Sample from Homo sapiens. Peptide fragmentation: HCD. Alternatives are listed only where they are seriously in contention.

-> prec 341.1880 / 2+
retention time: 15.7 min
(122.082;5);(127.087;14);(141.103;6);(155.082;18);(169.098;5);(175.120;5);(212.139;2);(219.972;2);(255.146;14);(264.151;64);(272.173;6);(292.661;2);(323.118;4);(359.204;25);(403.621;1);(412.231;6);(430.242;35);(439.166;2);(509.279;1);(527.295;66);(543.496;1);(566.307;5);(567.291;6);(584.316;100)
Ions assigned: 127.087: a2, 141.103: int PA-CO, 155.082: b2, 169.098: int PA, 175.120: y1, 255.146: y2-NH3, 264.151: y5++, 272.173: y2, 292.661: y6++, 359.204: y3, 412.231: y4-H2O, 430.242: y4, 509.279: y5-H2O, 527.295: y5, 566.307: y6-H2O, 567.291: y6-NH3, 584.316: y6
Top candidate: PGPASPR - almost certain
Mods: none
Formula: C29H48N10O9
Theoretical neutral mass: 680.3606 Da
Error: +1.3 ppm
Matched intensity: 96%
Backbone bonds with an ion: 6 of 6
Precursor neutral mass: 680.361 Da
Residues the ladder does not order: none